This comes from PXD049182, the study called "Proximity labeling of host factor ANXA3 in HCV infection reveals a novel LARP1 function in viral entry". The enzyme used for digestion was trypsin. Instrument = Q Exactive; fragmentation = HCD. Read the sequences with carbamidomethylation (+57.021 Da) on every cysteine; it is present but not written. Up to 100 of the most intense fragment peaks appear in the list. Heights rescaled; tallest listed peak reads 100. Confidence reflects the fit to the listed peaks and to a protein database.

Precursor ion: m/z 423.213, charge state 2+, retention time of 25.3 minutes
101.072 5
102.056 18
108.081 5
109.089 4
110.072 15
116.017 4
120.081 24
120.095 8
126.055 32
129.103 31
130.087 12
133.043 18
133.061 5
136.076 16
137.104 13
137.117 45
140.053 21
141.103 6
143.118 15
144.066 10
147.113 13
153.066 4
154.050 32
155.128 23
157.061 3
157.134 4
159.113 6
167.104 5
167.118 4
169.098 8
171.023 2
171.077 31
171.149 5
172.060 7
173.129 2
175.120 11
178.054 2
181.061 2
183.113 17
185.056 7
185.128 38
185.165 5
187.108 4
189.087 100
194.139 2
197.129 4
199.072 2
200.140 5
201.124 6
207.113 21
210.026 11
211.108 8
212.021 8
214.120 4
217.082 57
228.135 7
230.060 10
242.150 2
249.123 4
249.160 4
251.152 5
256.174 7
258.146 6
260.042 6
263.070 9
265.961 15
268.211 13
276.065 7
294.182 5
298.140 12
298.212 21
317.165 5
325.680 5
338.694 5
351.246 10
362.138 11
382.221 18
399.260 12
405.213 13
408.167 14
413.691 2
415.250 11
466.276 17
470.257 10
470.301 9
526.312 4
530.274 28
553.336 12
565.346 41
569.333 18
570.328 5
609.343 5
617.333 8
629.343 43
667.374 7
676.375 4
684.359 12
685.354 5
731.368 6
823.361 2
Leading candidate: SEVDM(ox)LK(+8)
Certainty: high, 99%
Modifications: oxidation on M5 and a heavy SILAC label on K7 | Elemental formula: C28[13C]6H60N6[15N]2O14S | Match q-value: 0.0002 | Observed mass: 844.411 Da | Order taken from the database: S1-E2
Peaks accounted for: 102.056 immonium E, 137.117 y1-H2O, 155.128 y1, 189.087 a2, 199.072 b2-H2O, 217.082 b2, 268.211 y2, 298.140 b3-H2O, 351.246 y3-CH4SO, 362.138 int. VDM(ox), 415.250 y3, 466.276 y4-CH4SO, 530.274 y4, 565.346 y5-CH4SO, 629.343 y5